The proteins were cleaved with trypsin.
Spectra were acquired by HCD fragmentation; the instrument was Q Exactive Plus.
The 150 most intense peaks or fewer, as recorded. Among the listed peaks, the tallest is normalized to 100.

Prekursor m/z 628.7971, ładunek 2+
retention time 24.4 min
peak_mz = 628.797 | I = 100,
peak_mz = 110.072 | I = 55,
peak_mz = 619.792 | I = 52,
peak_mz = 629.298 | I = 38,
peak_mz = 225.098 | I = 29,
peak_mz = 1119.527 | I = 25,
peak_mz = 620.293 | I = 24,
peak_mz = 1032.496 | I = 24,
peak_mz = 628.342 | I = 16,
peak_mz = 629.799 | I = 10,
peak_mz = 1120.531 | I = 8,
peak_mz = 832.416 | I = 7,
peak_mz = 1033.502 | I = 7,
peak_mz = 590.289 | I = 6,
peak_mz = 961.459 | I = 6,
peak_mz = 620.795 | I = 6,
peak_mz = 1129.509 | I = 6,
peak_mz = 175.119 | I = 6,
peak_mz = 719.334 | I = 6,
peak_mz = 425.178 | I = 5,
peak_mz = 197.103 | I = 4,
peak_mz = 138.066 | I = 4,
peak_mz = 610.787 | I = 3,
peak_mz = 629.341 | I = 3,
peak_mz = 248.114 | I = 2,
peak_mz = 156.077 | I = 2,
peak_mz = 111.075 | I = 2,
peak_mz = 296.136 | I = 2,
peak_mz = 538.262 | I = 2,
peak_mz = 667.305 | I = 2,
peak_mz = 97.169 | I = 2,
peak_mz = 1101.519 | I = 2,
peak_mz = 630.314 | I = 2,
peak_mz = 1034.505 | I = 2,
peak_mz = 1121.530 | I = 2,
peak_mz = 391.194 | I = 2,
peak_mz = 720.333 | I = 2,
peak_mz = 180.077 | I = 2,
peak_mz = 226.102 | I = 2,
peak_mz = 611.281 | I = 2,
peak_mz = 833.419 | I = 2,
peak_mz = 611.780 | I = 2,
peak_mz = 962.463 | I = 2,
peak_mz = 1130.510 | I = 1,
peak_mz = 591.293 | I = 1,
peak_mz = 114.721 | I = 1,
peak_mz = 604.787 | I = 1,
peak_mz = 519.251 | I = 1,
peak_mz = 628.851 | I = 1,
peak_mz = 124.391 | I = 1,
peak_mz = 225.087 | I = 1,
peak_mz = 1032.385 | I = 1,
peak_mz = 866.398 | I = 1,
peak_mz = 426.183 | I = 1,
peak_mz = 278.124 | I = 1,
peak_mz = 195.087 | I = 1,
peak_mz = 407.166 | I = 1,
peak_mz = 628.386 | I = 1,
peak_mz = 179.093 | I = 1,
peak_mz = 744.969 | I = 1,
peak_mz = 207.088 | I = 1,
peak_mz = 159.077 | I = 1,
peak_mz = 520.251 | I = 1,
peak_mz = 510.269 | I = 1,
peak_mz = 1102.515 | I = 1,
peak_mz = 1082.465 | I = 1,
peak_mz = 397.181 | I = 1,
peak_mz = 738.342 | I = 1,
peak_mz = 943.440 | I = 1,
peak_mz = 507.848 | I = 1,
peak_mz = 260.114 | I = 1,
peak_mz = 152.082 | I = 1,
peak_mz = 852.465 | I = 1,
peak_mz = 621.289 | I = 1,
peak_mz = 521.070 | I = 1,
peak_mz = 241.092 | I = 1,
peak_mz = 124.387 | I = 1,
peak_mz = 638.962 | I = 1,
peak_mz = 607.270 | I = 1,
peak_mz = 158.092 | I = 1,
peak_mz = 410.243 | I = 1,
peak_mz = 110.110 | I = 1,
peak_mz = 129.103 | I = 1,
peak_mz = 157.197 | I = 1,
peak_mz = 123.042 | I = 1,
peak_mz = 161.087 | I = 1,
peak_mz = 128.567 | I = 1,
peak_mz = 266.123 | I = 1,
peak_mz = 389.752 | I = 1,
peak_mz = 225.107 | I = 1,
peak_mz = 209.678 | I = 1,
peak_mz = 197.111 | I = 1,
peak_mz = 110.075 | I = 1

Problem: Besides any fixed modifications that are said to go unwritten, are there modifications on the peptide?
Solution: The answer is no.

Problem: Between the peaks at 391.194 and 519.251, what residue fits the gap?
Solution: Here the gap is 128.057, a match for glutamine (Q) with its residue mass of 128.059.

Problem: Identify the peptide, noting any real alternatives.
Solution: HSAELEAQSER (99%)

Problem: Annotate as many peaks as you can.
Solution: 175.12: y1, 391.19: y3, 519.25: y4, 590.29: y5, 719.33: y6, 832.42: y7, 961.46: y8, 1032.50: y9, 1119.53: y10, 225.10: b2, 296.14: b3, 425.18: b4, 538.26: b5, 667.31: b6, 738.34: b7, 866.40: b8, 1082.47: b10, 158.09: y1-NH3, 943.44: y8-H2O, 1101.52: y10-H2O, 207.09: b2-H2O, 278.12: b3-H2O, 407.17: b4-H2O, 197.10: a2, 397.18: a4, 510.27: a5, 619.79: parent-H2O++, 628.80: parent++, 159.08: internal SA, 110.07: immonium H, 111.08: immonium H M+1, 226.10: b2 M+1, 426.18: b4 M+1, 520.25: y4 M+1, 591.29: y5 M+1, 620.29: parent-H2O++ M+1, 620.80: parent-H2O++ M+2, 629.30: parent++ M+1, 629.80: parent++ M+2, 720.33: y6 M+1, 833.42: y7 M+1, 962.46: y8 M+1, 1033.50: y9 M+1, 1034.51: y9 M+2, 1102.52: y10-H2O M+1, 1120.53: y10 M+1, 1121.53: y10 M+2